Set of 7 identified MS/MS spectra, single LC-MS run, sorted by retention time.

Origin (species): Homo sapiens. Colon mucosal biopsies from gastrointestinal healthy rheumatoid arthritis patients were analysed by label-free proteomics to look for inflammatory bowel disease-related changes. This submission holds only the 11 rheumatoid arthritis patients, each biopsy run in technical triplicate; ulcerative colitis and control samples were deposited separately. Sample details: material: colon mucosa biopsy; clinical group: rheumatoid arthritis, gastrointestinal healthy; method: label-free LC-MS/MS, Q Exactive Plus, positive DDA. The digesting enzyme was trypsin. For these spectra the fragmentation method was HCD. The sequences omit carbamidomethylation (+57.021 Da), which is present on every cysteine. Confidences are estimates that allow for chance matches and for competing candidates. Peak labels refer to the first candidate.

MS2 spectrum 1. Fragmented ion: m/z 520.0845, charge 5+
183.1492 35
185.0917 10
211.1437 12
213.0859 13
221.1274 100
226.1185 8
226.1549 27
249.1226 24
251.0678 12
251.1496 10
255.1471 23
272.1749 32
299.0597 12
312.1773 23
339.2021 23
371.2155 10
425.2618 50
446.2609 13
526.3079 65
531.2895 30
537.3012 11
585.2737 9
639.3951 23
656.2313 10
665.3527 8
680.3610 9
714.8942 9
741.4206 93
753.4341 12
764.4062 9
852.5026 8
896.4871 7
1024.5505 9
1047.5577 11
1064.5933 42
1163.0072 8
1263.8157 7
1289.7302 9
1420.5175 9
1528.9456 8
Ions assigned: a2 at 221.13, y4 at 526.31, y3 at 425.26, y9 at 1064.59, internal-PL-CO at 183.15, internal-PK at 226.15, b2 at 249.12, y2 at 312.18, y5 at 639.40, internal-PLQ at 339.20, y4-NH3++ at 255.15, internal-PD at 213.09, internal-PL at 211.14, y6 at 753.43, y9-NH3 at 1047.56, internal-PKPDV at 537.30, internal-IH at 251.15, internal-PD-CO at 185.09, y11 at 1289.73, internal-QP at 226.12, y7 at 852.50
First choice: TFEDKVTFPLQPKPDVNLTIHR via the M+1 peak [0.90]
Matched intensity: 64%; Observed mass: 2595.386 Da (M+1 peak); Order not shown by the fragments: T1-F2, E3-Q11, P12-K13, P14-D15, H21-R22

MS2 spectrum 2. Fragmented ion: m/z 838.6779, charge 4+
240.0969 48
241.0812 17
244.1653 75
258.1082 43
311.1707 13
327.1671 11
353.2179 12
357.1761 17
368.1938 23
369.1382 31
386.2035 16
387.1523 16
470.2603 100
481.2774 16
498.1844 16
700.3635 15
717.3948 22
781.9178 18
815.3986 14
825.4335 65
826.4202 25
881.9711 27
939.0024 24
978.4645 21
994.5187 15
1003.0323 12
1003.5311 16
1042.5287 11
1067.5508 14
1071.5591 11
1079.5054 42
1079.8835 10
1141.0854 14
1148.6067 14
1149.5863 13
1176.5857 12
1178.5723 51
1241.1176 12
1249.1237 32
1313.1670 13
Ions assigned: y13++ at 825.43, y20++ at 1249.12, internal-EQE-H2O at 369.14, y14++ at 881.97, y15++ at 939.00, y11++ at 717.39, y12++ at 781.92, b3 at 357.18, internal-EQE at 387.15, y16++ iso1 at 1003.53, y16-NH3++ at 994.52, y18++ at 1141.09, y17++ at 1067.55, y21++ at 1313.17, y16++ at 1003.03
First choice: VQEQELKSEFEQNLSEKLSEQELQFRR [0.90]
Matched intensity: 34%; Observed mass: 3350.682 Da; Order not shown by the fragments: V1-E3, Q4-L6, S8-E9, K17-R27

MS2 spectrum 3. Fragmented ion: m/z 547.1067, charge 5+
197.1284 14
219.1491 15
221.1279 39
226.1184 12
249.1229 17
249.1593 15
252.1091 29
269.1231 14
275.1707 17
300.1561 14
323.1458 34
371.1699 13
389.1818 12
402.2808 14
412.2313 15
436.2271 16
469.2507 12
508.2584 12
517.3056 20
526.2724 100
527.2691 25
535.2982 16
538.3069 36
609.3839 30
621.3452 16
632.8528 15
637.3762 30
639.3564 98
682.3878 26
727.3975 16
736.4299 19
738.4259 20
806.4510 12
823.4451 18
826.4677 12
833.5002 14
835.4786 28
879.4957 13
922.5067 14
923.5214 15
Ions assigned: y6 at 526.27, y7 at 639.36, internal-PARVN at 538.31, internal-GGHA at 323.15, internal-PARVNV at 637.38, internal-GGH at 252.11, y9 at 835.48, y8 at 738.43, y15++ at 736.43, y3 at 275.17, y4 at 412.23, internal-VAE at 300.16, b3-H2O at 269.12, y5 at 469.25
First choice: ANTFVAELKGLDPARVNVPVIGGHAGK via the M+1 peak [0.90]
Matched intensity: 51%; Observed mass: 2730.497 Da (M+1 peak); Order not shown by the fragments: A1-D12, P13-V18, A25-K27

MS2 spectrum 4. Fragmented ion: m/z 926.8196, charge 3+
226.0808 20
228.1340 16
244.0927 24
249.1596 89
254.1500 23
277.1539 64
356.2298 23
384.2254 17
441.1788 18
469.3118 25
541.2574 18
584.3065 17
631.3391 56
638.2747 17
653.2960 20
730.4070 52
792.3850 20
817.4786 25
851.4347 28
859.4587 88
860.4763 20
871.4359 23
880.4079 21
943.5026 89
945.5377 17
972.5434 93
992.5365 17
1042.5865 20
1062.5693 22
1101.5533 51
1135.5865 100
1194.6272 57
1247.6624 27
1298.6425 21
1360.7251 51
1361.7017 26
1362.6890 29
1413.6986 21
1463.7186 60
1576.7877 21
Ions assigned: y9 at 1135.59, y8 at 972.54, y7 at 859.46, y5 at 631.34, y6 at 730.41, b4 at 469.31, b3 at 356.23, y10 at 1298.64, internal-PTVNE at 541.26, internal-NYY at 441.18, b9-NH3 at 992.54
First choice: LKNIPTVNENLENYYLEVNQLEK via the M+1 peak [0.85]
Matched intensity: 35%; Observed mass: 2777.437 Da (M+1 peak); Order not shown by the fragments: L1-N3, P5-N13, N19-K23

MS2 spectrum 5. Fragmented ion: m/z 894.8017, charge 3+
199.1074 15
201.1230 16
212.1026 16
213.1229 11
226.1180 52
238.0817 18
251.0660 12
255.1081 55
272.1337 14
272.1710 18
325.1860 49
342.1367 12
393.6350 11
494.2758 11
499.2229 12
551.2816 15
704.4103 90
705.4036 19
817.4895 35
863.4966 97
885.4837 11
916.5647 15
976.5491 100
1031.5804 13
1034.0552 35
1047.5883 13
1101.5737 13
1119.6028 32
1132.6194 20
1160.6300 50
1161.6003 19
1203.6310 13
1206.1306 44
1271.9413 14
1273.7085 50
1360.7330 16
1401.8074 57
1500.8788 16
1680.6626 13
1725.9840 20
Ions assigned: y17++ at 976.55, y15++ at 863.50, y6 at 704.41, y12 at 1401.81, b2-NH3 at 255.11, internal-PQ at 226.12, y10 at 1160.63, y11 at 1273.71, internal-PQV at 325.19, y22++ at 1206.13, y7 at 817.49, y18++ at 1034.06, y15 at 1725.98, y13 at 1500.88, internal-PEPQV at 551.28, y8 at 916.56, b2 at 272.13, y9 at 1031.58, b3-NH3 at 342.14, b5-H2O at 499.22, y4 at 494.28
First choice: NR[+0.9840]SSAVDPEPQVKLEDVLPLAFTR [0.90]
Matched intensity: 74%; Observed mass: 2681.383 Da; Order not shown by the fragments: N1-R2, S3-V6, P8-E9, P10-Q11, P19-L20, A21-R24

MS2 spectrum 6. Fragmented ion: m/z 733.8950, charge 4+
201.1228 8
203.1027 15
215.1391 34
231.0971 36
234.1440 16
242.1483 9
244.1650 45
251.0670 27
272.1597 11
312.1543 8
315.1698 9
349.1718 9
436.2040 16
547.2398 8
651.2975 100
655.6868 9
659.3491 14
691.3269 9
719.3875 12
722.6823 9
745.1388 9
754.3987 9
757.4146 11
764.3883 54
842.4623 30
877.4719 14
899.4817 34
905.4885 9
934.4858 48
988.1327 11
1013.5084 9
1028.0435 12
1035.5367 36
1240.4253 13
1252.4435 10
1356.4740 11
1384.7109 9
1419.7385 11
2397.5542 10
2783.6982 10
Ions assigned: y6 at 651.30, y7 at 764.39, y9 at 934.49, y10 at 1035.54, b2 at 231.10, b16++ at 899.48, b15++ at 842.46, y4 at 436.20, y2 at 234.14, a2 at 203.10, y8 at 877.47, b13-H2O++ at 719.39, b19++ at 1028.04, internal-TGL at 272.16, b7 at 757.41, y3 at 349.17, b26-NH3++ at 1384.71, internal-LQ at 242.15, internal-VT at 201.12, y5-NH3 at 547.24
First choice: TELADKVTKLQVELDNVTGLLSQSDSK via the M+1 peak [0.90]
Matched intensity: 64%; Observed mass: 2931.551 Da (M+1 peak); Order not shown by the fragments: T1-E2, L3-V7, T8-D15, S22-Q23, S26-K27

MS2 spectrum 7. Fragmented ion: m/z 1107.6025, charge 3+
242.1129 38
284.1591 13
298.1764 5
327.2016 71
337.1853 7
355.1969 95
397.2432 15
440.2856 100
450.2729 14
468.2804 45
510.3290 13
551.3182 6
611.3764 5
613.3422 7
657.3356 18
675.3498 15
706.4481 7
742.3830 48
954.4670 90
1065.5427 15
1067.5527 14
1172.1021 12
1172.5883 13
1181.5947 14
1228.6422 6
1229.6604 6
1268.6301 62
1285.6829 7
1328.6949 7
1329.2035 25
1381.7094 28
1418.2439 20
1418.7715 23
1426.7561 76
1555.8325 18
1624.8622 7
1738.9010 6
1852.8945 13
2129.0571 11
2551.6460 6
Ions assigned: a5 at 440.29, b4 at 355.20, y7 at 954.47, y24++ at 1426.76, a4 at 327.20, y10 at 1268.63, y5 at 742.38, b5 at 468.28, internal-PSG at 242.11, y11 at 1381.71, y22++ iso1 at 1329.20, y24-NH3++ at 1418.24, internal-LPVS at 397.24, b5-H2O at 450.27, y8 at 1067.55, y9 at 1181.59, y15 at 1852.89, internal-PVS at 284.16, internal-PVSLL at 510.33, y19++ at 1172.10, y17 at 2129.06, y22++ at 1328.69, y4 at 613.34, b4-H2O at 337.19, internal-PSGLPV at 551.32, y20++ at 1228.64, b3 at 298.18, internal-PVSLLT at 611.38
First choice: LPSGLPVSLLTLYLDNNKISNIPDEYFKR via the M+1 peak [0.85]
Matched intensity: 86%; Observed mass: 3319.786 Da (M+1 peak); Order not shown by the fragments: L1-S3, P6-V7, S8-L9, T11-L12, Y13-L14, D15-K18, P23-D24, Y26-R29